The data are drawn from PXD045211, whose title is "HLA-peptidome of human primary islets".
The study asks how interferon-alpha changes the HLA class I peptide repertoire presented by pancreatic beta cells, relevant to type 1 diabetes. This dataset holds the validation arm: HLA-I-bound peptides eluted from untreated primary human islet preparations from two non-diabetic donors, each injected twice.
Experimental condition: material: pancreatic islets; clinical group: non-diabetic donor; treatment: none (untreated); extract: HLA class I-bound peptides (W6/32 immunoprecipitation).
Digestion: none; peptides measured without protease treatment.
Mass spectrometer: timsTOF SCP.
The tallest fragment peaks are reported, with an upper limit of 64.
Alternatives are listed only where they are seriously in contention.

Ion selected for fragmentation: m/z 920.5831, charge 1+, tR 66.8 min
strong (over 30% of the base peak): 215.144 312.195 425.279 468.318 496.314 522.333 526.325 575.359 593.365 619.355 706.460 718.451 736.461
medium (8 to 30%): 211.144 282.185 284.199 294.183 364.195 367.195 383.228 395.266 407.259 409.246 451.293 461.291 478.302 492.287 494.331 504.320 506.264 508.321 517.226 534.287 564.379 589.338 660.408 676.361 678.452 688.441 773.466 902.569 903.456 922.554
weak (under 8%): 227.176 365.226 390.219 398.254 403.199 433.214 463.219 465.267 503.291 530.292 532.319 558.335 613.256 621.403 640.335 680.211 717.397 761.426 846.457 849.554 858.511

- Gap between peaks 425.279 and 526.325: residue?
  A gap of 101.046 fits threonine (T), residue mass 101.048.

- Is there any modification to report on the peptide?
  No modification to report.

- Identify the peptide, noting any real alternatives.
  ALPLTPLPV (very strong, 99%)

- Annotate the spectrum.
  y(2) 215.144 | y(4) 425.279 | y(5) 526.325 | y(7) 736.461 | y(8) 849.554 | b(3) 282.185 | b(4) 395.266 | b(5) 496.314 | b(6) 593.365 | b(7) 706.460 | y(5)-H2O 508.321 | y(6)-H2O 621.403 | y(7)-H2O 718.451 | b(5)-H2O 478.302 | b(6)-H2O 575.359 | b(7)-H2O 688.441 | a(5) 468.318 | a(7) 678.452 | p-H2O 902.569 | internal LP 211.144 | internal PLT-H2O 294.183 | internal PLT 312.195 | internal PLTP 409.246 | internal PLTPL 522.333

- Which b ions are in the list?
  b3, b4, b5, b6 and b7.

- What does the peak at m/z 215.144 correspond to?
  The signal at m/z 215.144 corresponds to y(2), namely the last 2 residues (PV), charge 1+.